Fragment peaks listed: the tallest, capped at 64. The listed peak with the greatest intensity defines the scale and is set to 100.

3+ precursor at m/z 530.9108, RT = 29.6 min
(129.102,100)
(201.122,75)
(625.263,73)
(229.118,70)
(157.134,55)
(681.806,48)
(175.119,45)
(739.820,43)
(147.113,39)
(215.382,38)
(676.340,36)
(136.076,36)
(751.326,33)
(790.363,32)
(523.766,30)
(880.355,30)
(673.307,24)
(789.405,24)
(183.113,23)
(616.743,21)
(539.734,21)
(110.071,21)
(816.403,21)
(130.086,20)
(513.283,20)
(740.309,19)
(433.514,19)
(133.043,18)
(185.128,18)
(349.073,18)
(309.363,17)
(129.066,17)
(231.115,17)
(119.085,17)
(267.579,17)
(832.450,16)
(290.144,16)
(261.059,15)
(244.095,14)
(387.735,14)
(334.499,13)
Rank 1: IDLGNC[Carbamidomethyl]QDEKQDR 0.99
Mods: carbamidomethylation on C6 | Theoretical neutral mass: 1589.7104 Da | Error: +0.1 ppm | Protein: LIM and calponin homology domains-containing protein 1 (LIMCH1, Q9UPQ0) | Neutral mass: 1589.711 Da
Interpreted peaks: 201.122: a(2), 625.263: y(10) 2+, 229.118: b(2), 681.806: y(11) 2+, 175.119: y(1), 790.363: y(6), 673.307: b(6), 616.743: y(10)-NH3 2+, 539.734: y(8) 2+, 133.043: immonium C(cam), 290.144: y(2)

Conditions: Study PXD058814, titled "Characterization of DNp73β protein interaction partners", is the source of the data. The biological material was derived from Homo sapiens. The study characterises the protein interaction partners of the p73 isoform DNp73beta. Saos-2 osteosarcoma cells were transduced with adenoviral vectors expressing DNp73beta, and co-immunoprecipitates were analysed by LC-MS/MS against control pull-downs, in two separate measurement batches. Proteins were digested with trypsin. Instrument = Q Exactive HF; fragmentation = HCD.